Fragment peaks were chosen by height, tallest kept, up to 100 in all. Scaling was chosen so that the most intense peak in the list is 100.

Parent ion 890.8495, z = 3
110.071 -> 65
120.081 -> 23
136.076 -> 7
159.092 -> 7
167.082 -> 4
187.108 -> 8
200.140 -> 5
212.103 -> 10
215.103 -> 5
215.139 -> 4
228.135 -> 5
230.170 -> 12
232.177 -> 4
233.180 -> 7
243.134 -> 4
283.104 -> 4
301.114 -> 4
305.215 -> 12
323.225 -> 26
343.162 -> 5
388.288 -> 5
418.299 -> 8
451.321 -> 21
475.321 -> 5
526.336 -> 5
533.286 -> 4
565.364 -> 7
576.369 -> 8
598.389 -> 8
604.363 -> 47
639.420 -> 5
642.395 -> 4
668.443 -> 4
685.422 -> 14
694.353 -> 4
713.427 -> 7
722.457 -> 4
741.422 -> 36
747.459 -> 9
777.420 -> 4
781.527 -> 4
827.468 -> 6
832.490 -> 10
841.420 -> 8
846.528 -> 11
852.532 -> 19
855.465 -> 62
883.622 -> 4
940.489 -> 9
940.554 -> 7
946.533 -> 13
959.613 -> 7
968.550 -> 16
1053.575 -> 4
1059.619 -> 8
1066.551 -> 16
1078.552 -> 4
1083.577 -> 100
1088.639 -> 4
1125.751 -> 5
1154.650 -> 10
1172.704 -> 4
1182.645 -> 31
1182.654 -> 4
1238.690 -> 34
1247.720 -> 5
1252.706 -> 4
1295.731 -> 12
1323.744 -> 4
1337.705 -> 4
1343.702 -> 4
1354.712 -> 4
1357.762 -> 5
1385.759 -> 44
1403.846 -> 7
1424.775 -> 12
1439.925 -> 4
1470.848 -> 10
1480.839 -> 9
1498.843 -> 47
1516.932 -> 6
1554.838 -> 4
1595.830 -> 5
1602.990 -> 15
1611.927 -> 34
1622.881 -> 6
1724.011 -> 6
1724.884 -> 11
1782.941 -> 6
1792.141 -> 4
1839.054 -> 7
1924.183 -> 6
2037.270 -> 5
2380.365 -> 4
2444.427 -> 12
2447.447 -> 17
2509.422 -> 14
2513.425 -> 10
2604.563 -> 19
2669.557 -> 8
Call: [TMTpro]-EK[TMTpro]EGADFILLNFSFK[TMTpro] (confident, 99%)
Error: +0.6 ppm
Bonds covered: 9 of 14
Precursor neutral mass: 2669.527 Da
Order taken from the database: E1-D6
Ion assignments: 1498.843 b8, 1385.759 b7, 1238.690 b6, 1611.927 b9, 120.081 imm. F, 451.321 y1, 685.422 y3, 946.533 y5, 305.215 intact tag, 832.490 y4, 1470.848 a8, 1480.839 b8-H2O, 1059.619 y6, 598.389 y2, 1839.054 b11, 1357.762 a7, 1172.704 y7

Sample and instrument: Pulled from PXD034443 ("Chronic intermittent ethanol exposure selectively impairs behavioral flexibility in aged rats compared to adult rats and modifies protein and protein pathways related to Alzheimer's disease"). Source organism: Rattus norvegicus. Experimental condition: material: hippocampus; time: aged (70 weeks old at start); tmt mix: ethanol gavage and water gavage rats; fraction: 14. Digestion protease: trypsin. Instrument of acquisition: Q Exactive HF.